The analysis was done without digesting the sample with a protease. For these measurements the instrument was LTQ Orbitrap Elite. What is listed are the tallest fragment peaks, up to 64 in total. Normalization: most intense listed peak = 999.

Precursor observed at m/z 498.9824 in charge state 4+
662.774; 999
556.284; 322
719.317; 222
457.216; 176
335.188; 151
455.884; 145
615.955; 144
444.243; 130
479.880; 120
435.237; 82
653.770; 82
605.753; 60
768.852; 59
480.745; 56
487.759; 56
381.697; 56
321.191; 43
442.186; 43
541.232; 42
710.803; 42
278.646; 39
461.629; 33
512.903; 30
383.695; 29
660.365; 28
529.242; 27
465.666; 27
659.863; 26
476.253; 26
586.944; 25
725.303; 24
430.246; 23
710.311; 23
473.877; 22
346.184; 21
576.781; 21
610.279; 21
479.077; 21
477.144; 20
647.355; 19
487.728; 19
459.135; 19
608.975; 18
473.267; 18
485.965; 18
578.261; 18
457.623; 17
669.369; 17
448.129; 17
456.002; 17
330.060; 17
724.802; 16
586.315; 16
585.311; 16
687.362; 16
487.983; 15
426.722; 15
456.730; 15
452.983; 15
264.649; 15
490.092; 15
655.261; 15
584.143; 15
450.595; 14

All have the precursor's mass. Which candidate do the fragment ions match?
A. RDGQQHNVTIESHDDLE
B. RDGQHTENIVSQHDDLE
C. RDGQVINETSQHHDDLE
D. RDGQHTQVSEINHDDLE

(C)

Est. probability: 99%
Fragment assignments:
mz,ion
278.646,b5++
335.188,b6++
383.695,b7-NH3++
442.186,y11+++
455.884,b12+++
456.730,b8++
457.216,b4
479.880,y12+++
512.903,y13+++
541.232,y9++
556.284,b5
578.261,b15+++
605.753,y10++
615.955,b16+++
653.770,y11-H2O++
662.774,y11++
669.369,b6
710.311,y12-H2O++
710.803,y12-NH3++
719.317,y12++
768.852,y13++